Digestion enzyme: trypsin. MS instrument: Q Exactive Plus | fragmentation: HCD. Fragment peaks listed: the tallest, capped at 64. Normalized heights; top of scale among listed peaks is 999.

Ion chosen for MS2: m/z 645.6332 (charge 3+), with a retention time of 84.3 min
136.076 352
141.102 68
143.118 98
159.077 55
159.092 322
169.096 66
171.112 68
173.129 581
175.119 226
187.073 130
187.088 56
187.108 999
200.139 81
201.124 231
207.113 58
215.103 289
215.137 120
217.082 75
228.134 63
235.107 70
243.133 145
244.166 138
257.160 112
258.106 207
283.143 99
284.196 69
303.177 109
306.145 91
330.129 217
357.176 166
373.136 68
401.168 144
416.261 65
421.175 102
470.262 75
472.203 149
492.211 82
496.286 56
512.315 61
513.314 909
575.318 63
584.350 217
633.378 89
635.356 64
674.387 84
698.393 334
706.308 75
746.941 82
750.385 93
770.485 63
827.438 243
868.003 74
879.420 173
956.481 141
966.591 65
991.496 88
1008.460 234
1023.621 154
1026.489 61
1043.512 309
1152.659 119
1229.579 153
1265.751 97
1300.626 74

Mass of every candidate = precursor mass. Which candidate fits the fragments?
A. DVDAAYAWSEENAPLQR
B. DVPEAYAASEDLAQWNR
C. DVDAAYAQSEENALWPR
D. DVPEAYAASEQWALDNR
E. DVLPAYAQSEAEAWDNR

The answer is A, DVDAAYAWSEENAPLQR. Matched b and y ions by option: 17 for A, 2 for B, 8 for C, 2 for D and 3 for E.

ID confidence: 99%
Peak labels: a2 (187.108), y4 (513.314), immonium Y (136.076), y6 (698.393), immonium W (159.092), y9 (1043.512), b2 (215.103), y7 (827.438), y1 (175.119), b3 (330.129), y5 (584.350), int. DAA (258.106), int. VDAA (357.176), y10 (1229.579), b5 (472.203), b4 (401.168), y8 (956.481), int. DA (187.073), y4 2+ (257.160), y2 (303.177), int. AAY (306.145), b7 (706.308), int. SE (217.082), y11 (1300.626), int. AY (235.107), int. EEN (373.136), int. AP-CO (141.102), int. AP (169.096), y3 (416.261), y9-NH3 (1026.489), int. AY-CO (207.113), y4-NH3 (496.286), int. DA-CO (159.077)